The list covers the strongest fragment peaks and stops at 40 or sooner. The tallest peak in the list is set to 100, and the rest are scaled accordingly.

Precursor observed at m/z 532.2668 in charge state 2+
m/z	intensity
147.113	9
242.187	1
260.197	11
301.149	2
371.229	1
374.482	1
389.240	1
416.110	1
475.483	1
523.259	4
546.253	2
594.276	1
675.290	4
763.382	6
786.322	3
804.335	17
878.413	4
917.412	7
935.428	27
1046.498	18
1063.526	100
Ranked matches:
1. KGDSSAEELK	very high, 99%
Modifications: none | Matched intensity: 90% | Bond coverage: 7 of 9 | Protein match: Large ribosomal subunit protein eL13 (RPL13, P26373) | Taxon: Homo sapiens | Order taken from the database: S4-A6
Ion assignments: prec (1063.526), y(9) (935.428), b(8) (804.335), y(2) (260.197), y(1) (147.113), b(9) (917.412), y(7) (763.382), b(7) (675.290), y(8) (878.413), prec-18(2+) (523.259), b(8)-18 (786.322), b(6) (546.253), b(3) (301.149), y(3)-18 (371.229), y(3) (389.240), y(2)-18 (242.187)

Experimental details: Organism: Homo sapiens. Sample conditions: strain: HCT116; material: cells; treatment: doxorubicin and biotin; dose: doxorubicin 1 µM; biotin 50 µM; time: 24 h; medium: McCoy's 5A with dialyzed FBS; extract: streptavidin enrichment of biotinylated proteins. Protease used: trypsin. Data acquired on Q Exactive. Fragment m/z values are singly charged equivalents where a charge could be assigned, and as recorded otherwise.